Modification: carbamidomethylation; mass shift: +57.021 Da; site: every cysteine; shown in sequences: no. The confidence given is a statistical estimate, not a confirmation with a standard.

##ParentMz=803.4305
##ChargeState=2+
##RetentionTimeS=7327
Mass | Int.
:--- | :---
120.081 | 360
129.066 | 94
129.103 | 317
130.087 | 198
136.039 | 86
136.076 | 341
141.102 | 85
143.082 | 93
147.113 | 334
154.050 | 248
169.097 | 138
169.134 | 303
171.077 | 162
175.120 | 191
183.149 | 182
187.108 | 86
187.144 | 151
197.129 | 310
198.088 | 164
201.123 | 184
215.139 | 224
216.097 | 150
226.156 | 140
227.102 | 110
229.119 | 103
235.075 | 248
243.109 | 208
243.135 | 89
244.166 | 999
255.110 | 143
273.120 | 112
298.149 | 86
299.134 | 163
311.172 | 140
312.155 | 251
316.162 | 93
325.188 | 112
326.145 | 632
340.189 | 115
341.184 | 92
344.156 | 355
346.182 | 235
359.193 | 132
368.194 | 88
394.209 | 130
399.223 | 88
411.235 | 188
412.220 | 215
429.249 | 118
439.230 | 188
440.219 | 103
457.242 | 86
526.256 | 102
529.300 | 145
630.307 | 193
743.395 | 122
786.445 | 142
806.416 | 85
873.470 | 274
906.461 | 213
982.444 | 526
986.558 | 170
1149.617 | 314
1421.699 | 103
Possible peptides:
* AGNTIYLSGSLGLDPK | 0.99
Calculated mass: 1604.8410 Da; Error: +3.4 ppm; Intensity explained: 46%; Bond coverage: 11 of 15; Protein match: RutC family protein C23G10.2 (C23G10.2, Q10121); Location: 62-77; Species: Caenorhabditis elegans
Peak annotations:
147.113,y1
244.166,y2
359.193,y3
529.300,y5
786.445,y8
873.470,y9
986.558,y10
1149.617,y11
129.066,b2
243.109,b3
344.156,b4
457.242,b5
129.103,y1-H2O
130.087,y1-NH3
226.156,y2-H2O
341.184,y3-H2O
326.145,b4-H2O
439.230,b5-H2O
440.219,b5-NH3
316.162,a4
429.249,a5
255.110,int. GNT-H2O
273.120,int. GNT
399.223,int. LGLD
136.076,immonium Y

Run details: Organisms in this study: Caenorhabditis elegans and Homo sapiens. The enzyme used for digestion was trypsin. Mass spectrometer Q Exactive HF, fragmentation HCD.